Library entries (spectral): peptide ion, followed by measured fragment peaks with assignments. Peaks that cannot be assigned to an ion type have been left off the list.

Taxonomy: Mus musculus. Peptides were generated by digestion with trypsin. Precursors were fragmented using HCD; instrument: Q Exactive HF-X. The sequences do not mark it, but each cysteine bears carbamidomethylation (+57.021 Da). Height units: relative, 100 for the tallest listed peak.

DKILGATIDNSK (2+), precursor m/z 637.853
129.1026 60 y1-H2O
130.0864 6 y1-NH3
147.1133 16 y1
226.1192 48 b2-H2O
244.1297 62 b2
329.2185 11 a3
339.2034 27 b3-H2O
348.1882 15 y3
357.2140 58 b3
463.2125 15 y4
470.2971 21 b4
576.3044 11 y5
580.3344 8 y11 2+
629.3426 9 prec-NH3 2+
677.3447 17 y6
748.3799 14 y7
805.4064 89 y8
918.4908 100 y9
1031.5756 38 y10
Confidence in the match: very high, 99%